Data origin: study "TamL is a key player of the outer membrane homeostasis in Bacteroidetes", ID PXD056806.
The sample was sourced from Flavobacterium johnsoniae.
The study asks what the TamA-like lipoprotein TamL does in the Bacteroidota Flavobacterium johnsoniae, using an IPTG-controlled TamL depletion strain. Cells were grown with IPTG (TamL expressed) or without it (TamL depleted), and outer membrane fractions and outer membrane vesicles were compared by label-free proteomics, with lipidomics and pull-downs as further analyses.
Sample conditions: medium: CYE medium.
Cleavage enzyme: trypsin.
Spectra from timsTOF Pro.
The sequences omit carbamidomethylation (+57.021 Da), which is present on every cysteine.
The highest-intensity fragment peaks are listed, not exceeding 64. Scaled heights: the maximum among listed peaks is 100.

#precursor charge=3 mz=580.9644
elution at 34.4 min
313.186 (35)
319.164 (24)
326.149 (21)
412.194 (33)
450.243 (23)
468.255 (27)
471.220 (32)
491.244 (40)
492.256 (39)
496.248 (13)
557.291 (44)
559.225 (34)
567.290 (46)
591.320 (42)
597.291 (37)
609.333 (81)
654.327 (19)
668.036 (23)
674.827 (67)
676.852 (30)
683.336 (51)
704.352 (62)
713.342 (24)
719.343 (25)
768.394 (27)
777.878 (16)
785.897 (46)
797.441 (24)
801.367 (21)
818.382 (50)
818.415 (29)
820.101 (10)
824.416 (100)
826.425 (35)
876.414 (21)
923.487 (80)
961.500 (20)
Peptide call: GLTSHISAGVNNVTNEK
Reliability: probable, 90%
Modified residues: none
Chemical formula: C72H121N23O27
Monoisotopic mass: 1739.8802 Da
Share of listed intensity explained: 49%
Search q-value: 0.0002
Source protein: Iron complex outermembrane recepter protein (SAMN05444388_103414, A0A1M5LCE9)
Taxon: Flavobacterium johnsoniae
What each peak is: b(9) = 824.416, b(6) = 609.333, b(10) = 923.487, y(6) = 704.352, y(13)-NH3^2 = 683.336, y(7) = 818.382, b(12)-H2O^2 = 567.290, y(15)^2 = 785.897, b(6)-H2O = 591.320, y(4) = 491.244, a(5) = 468.255, y(7)-NH3 = 801.367, b(5) = 496.248